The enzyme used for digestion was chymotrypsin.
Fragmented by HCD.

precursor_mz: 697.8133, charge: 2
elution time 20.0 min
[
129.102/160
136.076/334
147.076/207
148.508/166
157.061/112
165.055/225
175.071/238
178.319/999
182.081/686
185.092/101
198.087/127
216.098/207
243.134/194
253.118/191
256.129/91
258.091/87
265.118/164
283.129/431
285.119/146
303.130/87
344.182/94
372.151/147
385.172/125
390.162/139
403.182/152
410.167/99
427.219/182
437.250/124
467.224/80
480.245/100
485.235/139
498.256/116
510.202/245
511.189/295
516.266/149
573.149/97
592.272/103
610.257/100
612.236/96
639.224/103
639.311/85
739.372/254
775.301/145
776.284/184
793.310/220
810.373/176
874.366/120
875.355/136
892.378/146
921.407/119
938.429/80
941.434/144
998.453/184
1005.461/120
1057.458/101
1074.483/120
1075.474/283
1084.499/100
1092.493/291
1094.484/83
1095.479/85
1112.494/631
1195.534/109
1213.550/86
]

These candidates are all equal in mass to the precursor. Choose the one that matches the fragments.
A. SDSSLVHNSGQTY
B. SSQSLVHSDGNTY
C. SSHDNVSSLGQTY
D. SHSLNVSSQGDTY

Candidate B: SSQSLVHSDGNTY.

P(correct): 0.99
Fragment assignments:
ion	m/z
y1	182.081
b11	1112.494
y2	283.129
Imm-Y	136.076
y10	1092.493
y10-NH3	1075.474
b7	739.372
b2	175.071
y7	793.310
a2	147.076
int(SQ)	216.098
y7-NH3	776.284
b10	998.453
y2-H2O	265.118
b4-H2O	372.151
y8	892.378
b3-H2O	285.119
y7-H2O	775.301
b9	941.434
b4	390.162
b5-H2O	485.235
y8-NH3	875.355
int(SQ-H2O)	198.087
int(SLVH)	437.250
y9	1005.461
y10-H2O	1074.483
y8-H2O	874.366
b2-H2O	157.061
b12-H2O	1195.534
y6-NH3	639.224
a11	1084.499
b3	303.130
b12	1213.550
b11-NH3	1095.479
b11-H2O	1094.484